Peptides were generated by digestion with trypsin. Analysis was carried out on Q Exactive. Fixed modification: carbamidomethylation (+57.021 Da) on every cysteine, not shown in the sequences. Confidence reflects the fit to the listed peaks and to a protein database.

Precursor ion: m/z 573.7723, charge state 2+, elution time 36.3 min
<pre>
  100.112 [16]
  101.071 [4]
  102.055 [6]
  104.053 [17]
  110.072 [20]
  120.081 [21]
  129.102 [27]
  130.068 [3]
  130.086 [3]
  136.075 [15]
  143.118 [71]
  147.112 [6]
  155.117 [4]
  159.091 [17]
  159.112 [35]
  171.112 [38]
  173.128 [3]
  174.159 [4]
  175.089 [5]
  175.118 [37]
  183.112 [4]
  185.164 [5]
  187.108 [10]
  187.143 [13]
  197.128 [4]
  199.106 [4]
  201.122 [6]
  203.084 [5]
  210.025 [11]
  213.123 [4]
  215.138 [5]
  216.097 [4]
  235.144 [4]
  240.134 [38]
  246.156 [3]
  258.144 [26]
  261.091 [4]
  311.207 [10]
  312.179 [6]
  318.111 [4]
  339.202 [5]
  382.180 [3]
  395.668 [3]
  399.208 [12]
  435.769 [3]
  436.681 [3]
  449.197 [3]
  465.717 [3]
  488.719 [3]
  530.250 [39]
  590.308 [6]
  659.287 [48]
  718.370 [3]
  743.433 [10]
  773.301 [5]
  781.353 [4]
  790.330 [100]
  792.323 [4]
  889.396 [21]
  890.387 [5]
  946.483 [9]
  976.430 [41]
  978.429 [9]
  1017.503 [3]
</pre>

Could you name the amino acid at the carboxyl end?
It is arginine (R).

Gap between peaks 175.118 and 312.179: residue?
Observed 137.061, residue mass 137.059, matched to histidine (H).

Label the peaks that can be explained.
  175.118 y1
  312.179 y2
  399.208 y3
  530.250 y4
  659.287 y5
  790.330 y6
  395.668 y6++
  889.396 y7
  976.430 y8
  488.719 y8++
  171.112 b2
  258.144 b3
  382.180 y3-NH3
  773.301 y6-NH3
  240.134 b3-H2O
  339.202 b4-H2O
  143.118 a2
  159.112 internal-SV-CO
  173.128 internal-LS-CO
  183.112 internal-LS-H2O
  187.108 internal-SV
  201.122 internal-LS
  261.091 internal-ME
  102.055 imm(E)
  104.053 imm(M)
  110.072 imm(H)

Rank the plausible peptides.
GLSVMEMSHR [firm]